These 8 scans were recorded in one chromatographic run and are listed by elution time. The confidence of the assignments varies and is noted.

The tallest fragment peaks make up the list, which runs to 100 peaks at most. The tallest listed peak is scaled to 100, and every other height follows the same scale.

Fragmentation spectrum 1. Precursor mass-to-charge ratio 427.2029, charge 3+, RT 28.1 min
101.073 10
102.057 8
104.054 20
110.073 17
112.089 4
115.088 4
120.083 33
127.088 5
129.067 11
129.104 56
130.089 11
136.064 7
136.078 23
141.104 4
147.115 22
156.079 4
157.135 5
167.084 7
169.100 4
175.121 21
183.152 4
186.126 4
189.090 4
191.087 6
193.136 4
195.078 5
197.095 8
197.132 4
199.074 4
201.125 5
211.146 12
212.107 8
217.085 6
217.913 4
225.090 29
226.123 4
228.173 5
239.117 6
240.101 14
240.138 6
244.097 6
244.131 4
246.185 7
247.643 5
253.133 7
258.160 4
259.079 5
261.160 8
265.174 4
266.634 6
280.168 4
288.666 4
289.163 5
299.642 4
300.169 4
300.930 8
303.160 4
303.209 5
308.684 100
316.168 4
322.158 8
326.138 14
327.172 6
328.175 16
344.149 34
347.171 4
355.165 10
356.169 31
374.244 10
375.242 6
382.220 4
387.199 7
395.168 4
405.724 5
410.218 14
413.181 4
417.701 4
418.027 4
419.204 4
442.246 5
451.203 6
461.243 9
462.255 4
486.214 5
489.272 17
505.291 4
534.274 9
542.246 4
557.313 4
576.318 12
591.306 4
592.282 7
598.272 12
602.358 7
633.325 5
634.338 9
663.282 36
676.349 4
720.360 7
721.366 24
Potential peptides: {"THSSFQMAENK": "fairly confident"}
Mass error: +16.1 ppm
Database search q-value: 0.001
Measured neutral mass: 1278.587 Da
Peak identities: 129.104 -> y1-H2O; 120.083 -> imm F; 147.115 -> y1; 104.054 -> imm M; 110.073 -> imm H; 130.089 -> y1-NH3; 101.073 -> imm Q; 461.243 -> y4; 102.057 -> imm E; 261.160 -> y2; 592.282 -> y5; 239.117 -> b2; 542.246 -> b5-H2O; 244.131 -> y2-NH3; 413.181 -> b4

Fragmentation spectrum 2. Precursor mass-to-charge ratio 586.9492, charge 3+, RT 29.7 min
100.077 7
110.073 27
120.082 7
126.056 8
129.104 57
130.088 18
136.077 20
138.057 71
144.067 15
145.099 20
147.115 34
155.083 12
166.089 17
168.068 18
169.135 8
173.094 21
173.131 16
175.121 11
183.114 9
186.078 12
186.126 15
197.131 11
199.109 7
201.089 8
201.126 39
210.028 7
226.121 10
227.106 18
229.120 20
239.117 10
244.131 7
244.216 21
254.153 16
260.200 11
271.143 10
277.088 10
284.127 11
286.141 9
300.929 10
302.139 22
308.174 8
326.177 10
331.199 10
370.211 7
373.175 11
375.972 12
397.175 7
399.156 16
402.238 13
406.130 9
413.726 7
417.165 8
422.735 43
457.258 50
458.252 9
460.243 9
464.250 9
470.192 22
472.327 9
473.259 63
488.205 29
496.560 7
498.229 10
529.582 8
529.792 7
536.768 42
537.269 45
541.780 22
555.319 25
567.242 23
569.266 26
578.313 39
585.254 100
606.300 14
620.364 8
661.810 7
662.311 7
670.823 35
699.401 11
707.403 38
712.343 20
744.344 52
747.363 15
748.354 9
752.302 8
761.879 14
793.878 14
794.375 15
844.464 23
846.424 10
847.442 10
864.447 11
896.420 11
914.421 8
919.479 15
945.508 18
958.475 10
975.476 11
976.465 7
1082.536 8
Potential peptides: {"ATVM[Oxidation]EEYGYNKPNAR": "confident"}
Mass error: +12.2 ppm
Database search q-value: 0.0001
Measured neutral mass: 1757.826 Da
Peak identities: 744.344 -> y12 2+; 457.258 -> y4; 670.823 -> y11 2+; 541.780 -> y9 2+; 173.094 -> b2; 145.099 -> a2; 136.077 -> imm Y; 712.343 -> y12-CH4SO 2+; 254.153 -> b3-H2O; 794.375 -> y13 2+ M+1; 919.479 -> y8; 793.878 -> y13 2+; 761.879 -> y13-CH4SO 2+; 606.300 -> y10 2+; 155.083 -> b2-H2O; 175.121 -> y1; 699.401 -> y6; 460.243 -> y8 2+; 496.560 -> y12 3+; 662.311 -> y11-NH3 2+; 661.810 -> y11-H2O 2+

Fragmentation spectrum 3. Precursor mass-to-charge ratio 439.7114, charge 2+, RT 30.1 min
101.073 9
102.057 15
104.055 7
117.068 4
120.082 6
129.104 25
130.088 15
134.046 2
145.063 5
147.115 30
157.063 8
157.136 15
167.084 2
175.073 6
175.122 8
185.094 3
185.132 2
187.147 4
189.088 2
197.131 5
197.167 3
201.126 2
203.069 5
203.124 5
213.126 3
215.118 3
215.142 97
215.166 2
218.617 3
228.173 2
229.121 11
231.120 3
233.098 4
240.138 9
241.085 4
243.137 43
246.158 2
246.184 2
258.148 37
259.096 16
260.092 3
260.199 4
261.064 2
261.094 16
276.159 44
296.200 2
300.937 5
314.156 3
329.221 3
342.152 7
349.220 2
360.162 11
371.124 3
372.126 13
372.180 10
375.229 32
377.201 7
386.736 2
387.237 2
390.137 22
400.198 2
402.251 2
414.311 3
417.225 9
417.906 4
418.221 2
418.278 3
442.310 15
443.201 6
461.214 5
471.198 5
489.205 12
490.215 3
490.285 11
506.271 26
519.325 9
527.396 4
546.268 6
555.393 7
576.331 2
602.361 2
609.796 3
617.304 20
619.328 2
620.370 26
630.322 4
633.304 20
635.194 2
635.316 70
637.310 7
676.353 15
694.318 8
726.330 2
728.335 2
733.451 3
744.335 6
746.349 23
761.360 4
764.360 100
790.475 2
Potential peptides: {"SDGELMAR": "fairly confident"}
Mass error: +13.5 ppm
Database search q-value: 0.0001
Protein: ATP-dependent Clp protease ATP-binding subunit (KII88_08540, A0AB35G192)
Protein's organism: Leuconostoc gelidum
Measured neutral mass: 877.408 Da
Peak identities: 676.353 -> y6; 102.057 -> imm E; 490.285 -> y4; 175.122 -> y1; 377.201 -> y3; 104.055 -> imm M; 175.073 -> a2; 203.069 -> b2; 260.092 -> b3; 371.124 -> b4-H2O; 246.158 -> y2; 619.328 -> y5
Probably co-isolated: SGLTTATVK [z=2] - 145.063 -> b2; 147.115 -> y1; 246.184 -> y2; 258.148 -> b3; 620.370 -> y6; 733.451 -> y7; 790.475 -> y8

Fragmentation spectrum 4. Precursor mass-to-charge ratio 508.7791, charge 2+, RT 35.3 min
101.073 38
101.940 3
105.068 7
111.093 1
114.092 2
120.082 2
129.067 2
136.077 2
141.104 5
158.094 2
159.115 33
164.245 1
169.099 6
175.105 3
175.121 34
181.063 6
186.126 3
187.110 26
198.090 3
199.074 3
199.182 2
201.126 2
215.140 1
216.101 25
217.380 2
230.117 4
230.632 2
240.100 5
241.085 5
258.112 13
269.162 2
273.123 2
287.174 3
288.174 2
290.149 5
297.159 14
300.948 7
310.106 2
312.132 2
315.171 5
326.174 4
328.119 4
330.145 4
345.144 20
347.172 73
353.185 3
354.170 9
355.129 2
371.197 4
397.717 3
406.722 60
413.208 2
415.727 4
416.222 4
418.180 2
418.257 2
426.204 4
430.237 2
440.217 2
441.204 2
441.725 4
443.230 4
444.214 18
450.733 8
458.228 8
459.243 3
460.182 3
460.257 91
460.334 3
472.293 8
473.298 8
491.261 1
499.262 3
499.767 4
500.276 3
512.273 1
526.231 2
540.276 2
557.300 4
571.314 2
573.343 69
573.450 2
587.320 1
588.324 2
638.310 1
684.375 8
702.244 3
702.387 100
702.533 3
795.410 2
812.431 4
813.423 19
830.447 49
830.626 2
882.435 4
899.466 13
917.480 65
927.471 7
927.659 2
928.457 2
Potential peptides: {"VSQEILGDR": "confident"}
Mass error: +13.6 ppm
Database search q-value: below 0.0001
Measured neutral mass: 1015.544 Da
Peak identities: 702.387 -> y6; 460.257 -> y4; 347.172 -> y3; 573.343 -> y5; 917.480 -> y8; 406.722 -> y7-H2O 2+; 830.447 -> y7; 101.073 -> imm Q; 175.121 -> y1; 159.115 -> a2; 187.110 -> b2; 216.101 -> internal-SQ; 345.144 -> internal-SQE; 813.423 -> y7-NH3; 444.214 -> b4; 297.159 -> b3-H2O; 899.466 -> y8-H2O; 258.112 -> internal-QE; 450.733 -> y8-NH3 2+; 458.228 -> internal-SQEI; 684.375 -> y6-H2O; 169.099 -> b2-H2O; 290.149 -> y2; 240.100 -> internal-QE-H2O; 315.171 -> b3; 415.727 -> y7 2+; 557.300 -> b5; 230.117 -> internal-QE-CO; 330.145 -> y3-NH3; 426.204 -> b4-H2O; 812.431 -> y7-H2O; 371.197 -> internal-QEI; 443.230 -> y4-NH3; 416.222 -> a4; 198.090 -> internal-SQ-H2O; 459.243 -> y8 2+; 287.174 -> y5 2+; 353.185 -> internal-QEI-H2O; 230.632 -> y4 2+; 273.123 -> y2-NH3; 540.276 -> b5-NH3; 158.094 -> y1-NH3

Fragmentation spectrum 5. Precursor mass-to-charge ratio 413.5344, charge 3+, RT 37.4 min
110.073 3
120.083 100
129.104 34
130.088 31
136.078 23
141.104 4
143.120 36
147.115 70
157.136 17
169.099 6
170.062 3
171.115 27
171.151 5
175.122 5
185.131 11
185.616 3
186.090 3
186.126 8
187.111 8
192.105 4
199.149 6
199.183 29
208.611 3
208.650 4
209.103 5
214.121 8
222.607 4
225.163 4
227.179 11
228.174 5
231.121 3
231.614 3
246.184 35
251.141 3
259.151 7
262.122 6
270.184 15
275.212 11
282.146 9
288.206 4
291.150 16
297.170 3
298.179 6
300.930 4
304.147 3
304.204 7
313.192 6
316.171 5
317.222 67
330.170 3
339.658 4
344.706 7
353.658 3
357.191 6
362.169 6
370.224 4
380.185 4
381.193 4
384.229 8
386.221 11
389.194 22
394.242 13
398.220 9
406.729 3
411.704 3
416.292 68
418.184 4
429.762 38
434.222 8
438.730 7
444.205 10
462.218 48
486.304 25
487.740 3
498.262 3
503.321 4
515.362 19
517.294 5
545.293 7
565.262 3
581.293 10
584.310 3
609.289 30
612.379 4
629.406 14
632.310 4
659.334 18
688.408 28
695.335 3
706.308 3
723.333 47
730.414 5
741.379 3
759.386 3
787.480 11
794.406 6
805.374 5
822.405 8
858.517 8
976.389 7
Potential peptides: {"YTTNFNHWR": "leaning"}
Measured neutral mass: 1237.581 Da
Peak identities: 120.083 -> imm F; 136.078 -> imm Y; 175.122 -> y1; 380.185 -> y5 2+; 498.262 -> y3; 487.740 -> y7 2+; 110.073 -> imm H

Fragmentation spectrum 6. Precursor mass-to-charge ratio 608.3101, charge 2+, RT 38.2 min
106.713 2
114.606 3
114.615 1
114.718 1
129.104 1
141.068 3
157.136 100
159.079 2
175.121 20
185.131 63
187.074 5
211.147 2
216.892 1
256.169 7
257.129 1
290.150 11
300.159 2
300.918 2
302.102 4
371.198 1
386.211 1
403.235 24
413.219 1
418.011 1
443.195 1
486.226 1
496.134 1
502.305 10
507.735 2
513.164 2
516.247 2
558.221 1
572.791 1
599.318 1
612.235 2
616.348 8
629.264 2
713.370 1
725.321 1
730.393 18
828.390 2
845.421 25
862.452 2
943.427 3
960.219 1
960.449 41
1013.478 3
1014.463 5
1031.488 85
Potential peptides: {"ALADDNNVLDR": "confident"}
Mass error: +13.6 ppm
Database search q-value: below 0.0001
Measured neutral mass: 1214.606 Da
Peak identities: 157.136 -> a2; 1031.488 -> y9; 185.131 -> b2; 960.449 -> y8; 845.421 -> y7; 403.235 -> y3; 175.121 -> y1; 730.393 -> y6; 290.150 -> y2; 502.305 -> y4; 616.348 -> y5; 256.169 -> b3; 1014.463 -> y9-NH3; 187.074 -> internal-AD; 302.102 -> internal-ADD; 943.427 -> y8-NH3; 1013.478 -> y9-H2O; 159.079 -> internal-AD-CO; 516.247 -> y9 2+; 828.390 -> y7-NH3; 507.735 -> y9-NH3 2+; 300.159 -> internal-LAD; 371.198 -> b4; 713.370 -> y6-NH3; 572.791 -> y10 2+; 443.195 -> internal-DNNV; 386.211 -> y3-NH3; 599.318 -> y5-NH3; 486.226 -> b5

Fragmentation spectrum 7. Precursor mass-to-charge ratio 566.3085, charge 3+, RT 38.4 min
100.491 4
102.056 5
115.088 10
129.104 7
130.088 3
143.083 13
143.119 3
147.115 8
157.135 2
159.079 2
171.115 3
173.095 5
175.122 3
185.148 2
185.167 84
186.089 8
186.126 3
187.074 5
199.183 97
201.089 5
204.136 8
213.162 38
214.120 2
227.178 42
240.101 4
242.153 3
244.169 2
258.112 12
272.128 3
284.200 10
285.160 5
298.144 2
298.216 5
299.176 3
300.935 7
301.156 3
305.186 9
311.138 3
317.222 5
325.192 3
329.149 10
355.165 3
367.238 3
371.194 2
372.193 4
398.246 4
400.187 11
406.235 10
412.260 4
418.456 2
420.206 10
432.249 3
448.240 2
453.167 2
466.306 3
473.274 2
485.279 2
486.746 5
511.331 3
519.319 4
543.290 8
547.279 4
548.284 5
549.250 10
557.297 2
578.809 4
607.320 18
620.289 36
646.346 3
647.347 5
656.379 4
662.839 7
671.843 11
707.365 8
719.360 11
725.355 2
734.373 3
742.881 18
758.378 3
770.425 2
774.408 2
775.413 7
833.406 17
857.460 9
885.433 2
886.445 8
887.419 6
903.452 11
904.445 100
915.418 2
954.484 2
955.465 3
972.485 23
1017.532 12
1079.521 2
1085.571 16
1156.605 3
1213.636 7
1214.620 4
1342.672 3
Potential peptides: {"LVAAEGAIDSNHLTTGK": "confident"}
Mass error: +14.4 ppm
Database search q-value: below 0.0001
Measured neutral mass: 1695.904 Da
Peak identities: 185.167 -> a2; 213.162 -> b2; 972.485 -> y9; 607.320 -> y12 2+; 742.881 -> y15 2+; 1085.571 -> y10; 258.112 -> internal-AEG; 671.843 -> y13 2+; 329.149 -> internal-AAEG; 284.200 -> b3; 406.235 -> y4; 857.460 -> y8; 305.186 -> y3; 204.136 -> y2; 543.290 -> y10 2+; 707.365 -> y14 2+; 147.115 -> y1; 1213.636 -> y12; 662.839 -> y13-H2O 2+; 129.104 -> y1-H2O; 102.056 -> imm E; 486.746 -> y9 2+; 240.101 -> internal-AEG-H2O; 519.319 -> y5; 578.809 -> y11 2+; 656.379 -> y6; 242.153 -> internal-VAA; 130.088 -> y1-NH3; 646.346 -> b13 2+; 272.128 -> internal-AAE; 734.373 -> y15-NH3 2+; 1156.605 -> y11; 186.126 -> y2-H2O; 955.465 -> y9-NH3; 1342.672 -> y13; 770.425 -> y7; 954.484 -> y9-H2O
Probably co-isolated: IIEQVDDGIK [z=2] - 227.178 -> b2; 317.222 -> y3; 432.249 -> y4; 547.279 -> y5; 774.408 -> y7; 903.452 -> y8

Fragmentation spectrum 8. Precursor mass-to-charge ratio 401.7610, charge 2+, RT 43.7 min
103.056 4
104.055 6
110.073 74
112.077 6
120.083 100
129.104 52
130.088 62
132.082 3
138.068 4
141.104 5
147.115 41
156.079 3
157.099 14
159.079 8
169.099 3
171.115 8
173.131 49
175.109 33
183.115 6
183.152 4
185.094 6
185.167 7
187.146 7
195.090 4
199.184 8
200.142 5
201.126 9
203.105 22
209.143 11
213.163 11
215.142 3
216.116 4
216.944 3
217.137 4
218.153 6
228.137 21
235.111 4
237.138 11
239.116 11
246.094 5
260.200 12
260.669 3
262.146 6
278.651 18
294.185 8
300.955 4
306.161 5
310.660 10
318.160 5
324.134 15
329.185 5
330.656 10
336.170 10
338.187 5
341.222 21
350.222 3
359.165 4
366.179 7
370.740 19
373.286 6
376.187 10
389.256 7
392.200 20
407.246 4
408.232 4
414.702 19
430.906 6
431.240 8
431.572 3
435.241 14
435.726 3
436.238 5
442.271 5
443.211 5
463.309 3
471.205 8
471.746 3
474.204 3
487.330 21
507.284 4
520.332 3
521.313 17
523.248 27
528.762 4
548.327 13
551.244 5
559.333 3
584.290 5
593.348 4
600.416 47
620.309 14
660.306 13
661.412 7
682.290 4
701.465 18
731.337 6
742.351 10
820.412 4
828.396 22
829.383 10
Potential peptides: {"TTINLLK": "confident"}
Mass error: +14.2 ppm
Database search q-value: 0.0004
Measured neutral mass: 801.507 Da
Peak identities: 130.088 -> y1-NH3; 129.104 -> y1-H2O; 600.416 -> y5; 147.115 -> y1; 175.109 -> a2; 203.105 -> b2; 341.222 -> internal-INL; 487.330 -> y4; 701.465 -> y6; 260.200 -> y2; 185.094 -> b2-H2O; 373.286 -> y3; 442.271 -> internal-TINL; 329.185 -> internal-TIN

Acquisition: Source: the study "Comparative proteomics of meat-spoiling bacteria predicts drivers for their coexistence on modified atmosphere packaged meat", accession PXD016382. The sample: material: bacterial cells; medium: meat simulation medium; time: exponential growth phase. Cleaved with trypsin. The spectra come from Q Exactive HF-X, and fragmentation was by HCD.